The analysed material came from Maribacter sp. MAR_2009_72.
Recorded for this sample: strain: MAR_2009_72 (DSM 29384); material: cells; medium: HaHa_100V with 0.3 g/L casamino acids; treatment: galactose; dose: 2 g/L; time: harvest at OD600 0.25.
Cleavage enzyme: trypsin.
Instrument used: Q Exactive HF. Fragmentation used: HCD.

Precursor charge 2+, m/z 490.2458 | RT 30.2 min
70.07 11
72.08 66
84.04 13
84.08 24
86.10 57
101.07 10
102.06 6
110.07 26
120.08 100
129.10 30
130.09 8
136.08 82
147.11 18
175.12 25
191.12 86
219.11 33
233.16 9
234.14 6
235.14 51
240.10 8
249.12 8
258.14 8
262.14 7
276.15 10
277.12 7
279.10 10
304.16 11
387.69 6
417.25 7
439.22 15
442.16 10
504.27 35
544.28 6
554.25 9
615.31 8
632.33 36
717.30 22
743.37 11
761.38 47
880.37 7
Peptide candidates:
* AFEQSLER, 0.99
Monoisotopic mass: 978.4771 Da
Precursor error: -0.0 ppm
Explained intensity: 53%
Cleavages seen: 6 of 7
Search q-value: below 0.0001
Precursor neutral mass: 978.477 Da
Peak identities:
- 175.12: y1
- 304.16: y2
- 417.25: y3
- 504.27: y4
- 632.33: y5
- 761.38: y6
- 219.11: b2
- 615.31: y5-NH3
- 743.37: y6-H2O
- 191.12: a2
- 249.12: int FE-CO
- 277.12: int FE
- 84.04: E-H2O immonium
- 86.10: L/I immonium
- 101.07: Q immonium
- 102.06: E immonium
- 120.08: F immonium